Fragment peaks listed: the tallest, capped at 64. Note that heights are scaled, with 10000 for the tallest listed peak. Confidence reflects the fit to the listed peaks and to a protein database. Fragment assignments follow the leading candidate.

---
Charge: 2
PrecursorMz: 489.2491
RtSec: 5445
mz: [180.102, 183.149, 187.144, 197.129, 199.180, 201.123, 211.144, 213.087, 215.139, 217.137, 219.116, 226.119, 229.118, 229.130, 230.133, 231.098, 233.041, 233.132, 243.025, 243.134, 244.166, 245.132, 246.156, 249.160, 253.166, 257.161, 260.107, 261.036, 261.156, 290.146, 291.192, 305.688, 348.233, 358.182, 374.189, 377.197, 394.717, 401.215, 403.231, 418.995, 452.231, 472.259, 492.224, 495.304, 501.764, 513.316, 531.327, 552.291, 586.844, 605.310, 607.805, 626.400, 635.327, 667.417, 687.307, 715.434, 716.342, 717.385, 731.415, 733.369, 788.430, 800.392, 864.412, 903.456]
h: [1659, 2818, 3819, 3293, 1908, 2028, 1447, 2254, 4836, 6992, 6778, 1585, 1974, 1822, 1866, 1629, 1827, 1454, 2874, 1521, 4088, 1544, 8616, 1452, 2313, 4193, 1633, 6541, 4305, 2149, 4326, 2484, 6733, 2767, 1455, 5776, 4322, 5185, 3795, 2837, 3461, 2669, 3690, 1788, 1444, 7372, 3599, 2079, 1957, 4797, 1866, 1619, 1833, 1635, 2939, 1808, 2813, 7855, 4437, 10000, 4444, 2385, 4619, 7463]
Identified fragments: {"a2": 217.137, "b2": 245.132, "y6-H2O^2": 358.182, "y3": 377.197, "y4": 492.224, "y5": 605.310, "y6-NH3": 716.342, "y6": 733.369, "y7": 864.412}
Shortlist:
#1 IMQLDAMR (confidence 99%)
Mods: none
Chemical formula: C40H72N12O12S2
Precursor error: +0.2 ppm
Matched intensity: 20%
Bond coverage: 5 of 7
From protein: Ribulose-phosphate 3-epimerase (rpe, Q8KBW2)
Position in protein: 159-166
Taxon: Chlorobaculum tepidum
Residues the ladder does not order: A6-R8

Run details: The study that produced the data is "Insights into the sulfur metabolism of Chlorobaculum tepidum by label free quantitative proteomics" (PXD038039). The sample comes from Chlorobaculum tepidum TLS. The sample: material: whole cell lysate; time: 20 hours post incubation. Protein cleavage by trypsin. The fragmentation method was HCD.